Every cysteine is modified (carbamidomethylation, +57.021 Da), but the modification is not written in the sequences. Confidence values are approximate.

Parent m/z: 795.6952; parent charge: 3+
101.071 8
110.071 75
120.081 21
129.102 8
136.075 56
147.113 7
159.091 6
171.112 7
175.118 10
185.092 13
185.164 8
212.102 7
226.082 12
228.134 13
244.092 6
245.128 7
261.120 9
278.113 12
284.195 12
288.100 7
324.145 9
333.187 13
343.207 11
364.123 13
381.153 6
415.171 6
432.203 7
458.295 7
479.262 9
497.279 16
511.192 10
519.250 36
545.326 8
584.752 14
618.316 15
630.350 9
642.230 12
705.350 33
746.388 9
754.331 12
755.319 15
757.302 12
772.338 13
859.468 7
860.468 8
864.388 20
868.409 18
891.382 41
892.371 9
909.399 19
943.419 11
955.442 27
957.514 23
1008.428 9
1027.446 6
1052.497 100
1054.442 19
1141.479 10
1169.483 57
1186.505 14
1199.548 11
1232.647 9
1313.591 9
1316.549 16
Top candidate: QDHFMLHYNFPSYSVGETGR 99%
Mods: none | Calculated monoisotopic mass: 2384.0644 Da | Error: -0.3 ppm | Intensity explained: 73% | Cleavages seen: 14 of 19 | Stretches of unproven order: Q1-D2, F4-L6, G16-E17, T18-G19
Peak annotations:
a1: 101.071
immonium H: 110.071
immonium F: 120.081
immonium Y: 136.075
y1: 175.118
PS internal: 185.092
b2-H2O: 226.082
b2: 244.092
FP internal: 245.128
YN internal: 278.113
y3: 333.187
b3-NH3: 364.123
b3: 381.153
HYN internal: 415.171
b4-NH3: 511.192
y5: 519.250
b9-H2O++: 584.752
y6: 618.316
b5-NH3: 642.230
y7: 705.350
b6-H2O: 754.331
b6-NH3: 755.319
b6: 772.338
y8: 868.409
b7-H2O: 891.382
b7-NH3: 892.371
b7: 909.399
y9: 955.442
y10: 1052.497
b8-H2O: 1054.442
b9-NH3: 1169.483
b9: 1186.505
y11: 1199.548
y12: 1313.591
b10-NH3: 1316.549

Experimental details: Enzyme used for proteolysis: trypsin. The experiment used Q Exactive as its mass spectrometer. Fragment peaks have been charge-reduced to 1+ wherever their charge could be determined.